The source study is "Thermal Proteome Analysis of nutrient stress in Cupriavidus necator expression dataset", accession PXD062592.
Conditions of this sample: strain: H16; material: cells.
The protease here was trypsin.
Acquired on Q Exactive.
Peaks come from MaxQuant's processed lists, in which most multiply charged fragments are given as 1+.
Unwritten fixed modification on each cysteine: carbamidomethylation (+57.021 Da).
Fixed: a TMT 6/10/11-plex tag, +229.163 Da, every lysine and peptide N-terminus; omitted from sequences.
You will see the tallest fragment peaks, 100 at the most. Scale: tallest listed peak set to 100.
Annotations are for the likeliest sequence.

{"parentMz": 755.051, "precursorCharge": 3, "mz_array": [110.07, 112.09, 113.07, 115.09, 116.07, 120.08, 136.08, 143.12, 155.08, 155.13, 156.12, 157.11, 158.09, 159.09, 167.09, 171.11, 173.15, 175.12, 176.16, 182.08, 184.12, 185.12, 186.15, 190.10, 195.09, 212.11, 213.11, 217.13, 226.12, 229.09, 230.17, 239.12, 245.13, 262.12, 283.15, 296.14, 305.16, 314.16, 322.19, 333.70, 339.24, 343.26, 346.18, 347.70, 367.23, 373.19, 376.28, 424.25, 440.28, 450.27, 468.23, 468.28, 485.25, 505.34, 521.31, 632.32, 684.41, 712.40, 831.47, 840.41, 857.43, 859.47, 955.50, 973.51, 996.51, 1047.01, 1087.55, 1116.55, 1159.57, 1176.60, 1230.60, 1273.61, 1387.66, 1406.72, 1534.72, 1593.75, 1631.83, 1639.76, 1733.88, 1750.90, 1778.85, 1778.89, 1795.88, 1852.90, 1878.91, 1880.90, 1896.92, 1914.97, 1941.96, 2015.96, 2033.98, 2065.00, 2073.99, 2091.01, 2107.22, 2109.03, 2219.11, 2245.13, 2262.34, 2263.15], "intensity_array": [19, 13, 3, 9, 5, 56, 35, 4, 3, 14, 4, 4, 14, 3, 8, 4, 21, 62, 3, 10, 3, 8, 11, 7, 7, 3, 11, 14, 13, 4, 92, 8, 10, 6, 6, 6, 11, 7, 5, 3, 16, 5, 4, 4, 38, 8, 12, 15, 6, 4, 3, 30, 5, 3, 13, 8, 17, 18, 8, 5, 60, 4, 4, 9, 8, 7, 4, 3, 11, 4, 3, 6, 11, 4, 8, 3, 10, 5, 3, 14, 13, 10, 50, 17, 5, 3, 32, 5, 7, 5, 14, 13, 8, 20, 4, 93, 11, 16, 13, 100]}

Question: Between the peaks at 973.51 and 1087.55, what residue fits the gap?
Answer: The gap comes to 114.04. The residue that fits is asparagine (N), residue mass 114.04.

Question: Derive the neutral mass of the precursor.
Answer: 2262.131 Da. Working: subtract the proton mass 1.00728 from the m/z, then multiply by 3.

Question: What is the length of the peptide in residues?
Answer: 15 amino acid residues.

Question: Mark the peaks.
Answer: 175.12 y1 | 322.19 y2 | 485.25 y3 | 632.32 y4 | 857.43 y6 | 1176.60 y8 | 1795.88 y13 | 1896.92 y14 | 367.23 b1 | 184.12 b1++ | 468.28 b2 | 712.40 b4 | 859.47 b5 | 973.51 b6 | 1087.55 b7 | 1406.72 b9 | 1631.83 b11 | 1778.89 b12 | 1941.96 b13 | 157.11 y1-H2O | 158.09 y1-NH3 | 305.16 y2-NH3 | 468.23 y3-NH3 | 840.41 y6-NH3 | 996.51 y7-NH3 | 1159.57 y8-NH3 | 1273.61 y9-NH3 | 1387.66 y10-NH3 | 1534.72 y11-NH3 | 1778.85 y13-NH3 | 1878.91 y14-H2O | 450.27 b2-H2O | 347.70 b4-H2O++ | 955.50 b6-H2O | 339.24 a1 | 440.28 a2 | 684.41 a4 | 831.47 a5 | 1750.90 a12 | 2263.15 precursor | 217.13 PF-CO internal | 226.12 PQ internal | 229.09 NN internal | 245.13 PF internal | 262.12 FN internal | 346.18 TPF internal | 373.19 PQF internal | 110.07 imm H | 112.09 imm R-NH3 | 120.08 imm F | 136.08 imm Y | 230.17 whole tag

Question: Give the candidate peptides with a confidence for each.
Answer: HTPFFNNYRPQFYFR (confidence 99%)

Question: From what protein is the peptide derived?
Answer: Elongation factor Tu (tuf1, Q0K5Z9), residues 322 to 336.

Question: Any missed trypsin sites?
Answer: The peptide contains none.

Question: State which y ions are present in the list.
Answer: y1, y2, y3, y4, y6, y8, y13 and y14.